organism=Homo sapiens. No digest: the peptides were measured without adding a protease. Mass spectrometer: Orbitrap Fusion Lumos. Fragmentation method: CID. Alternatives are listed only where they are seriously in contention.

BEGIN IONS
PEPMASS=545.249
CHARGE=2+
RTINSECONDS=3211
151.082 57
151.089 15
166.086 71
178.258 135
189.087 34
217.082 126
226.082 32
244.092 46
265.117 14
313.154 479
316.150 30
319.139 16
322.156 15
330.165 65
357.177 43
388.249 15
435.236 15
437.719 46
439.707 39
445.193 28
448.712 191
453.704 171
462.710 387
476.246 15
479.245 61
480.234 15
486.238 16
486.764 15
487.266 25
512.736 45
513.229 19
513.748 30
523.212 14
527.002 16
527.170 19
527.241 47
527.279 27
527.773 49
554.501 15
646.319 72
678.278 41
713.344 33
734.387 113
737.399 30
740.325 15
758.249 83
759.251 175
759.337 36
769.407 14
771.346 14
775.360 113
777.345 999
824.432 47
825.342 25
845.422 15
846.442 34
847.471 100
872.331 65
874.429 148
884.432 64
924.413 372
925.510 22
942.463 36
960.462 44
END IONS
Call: M(+15.99)EKGDTVFF
Probability correct: 99%
Alternatives: n/a
Chemical formula: C49H72N10O16S
Calculated mass: 1088.4848 Da
Intensity explained: 54%
Backbone bonds with an ion: 4 of 8
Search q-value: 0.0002
Protein match: Phytanoyl-CoA dioxygenase, peroxisomal (PHYH, O14832)
Protein positions: 250-258
Organism: Homo sapiens
Measured neutral mass: 1088.483 Da
Residues whose order the peaks leave open: E2-T6
Interpreted peaks: 777.345 = b(7) | 313.154 = y(2) | 462.710 = b(8)^2 | 924.413 = b(8) | 453.704 = b(8)-H2O^2 | 217.082 = internal DT | 166.086 = y(1) | 678.278 = b(6) | 942.463 = y(8) | 759.337 = b(7)-H2O | 189.087 = internal DT-CO | 713.344 = b(7)-CH4SO | 316.150 = internal DTV | 513.229 = b(5)-CH4SO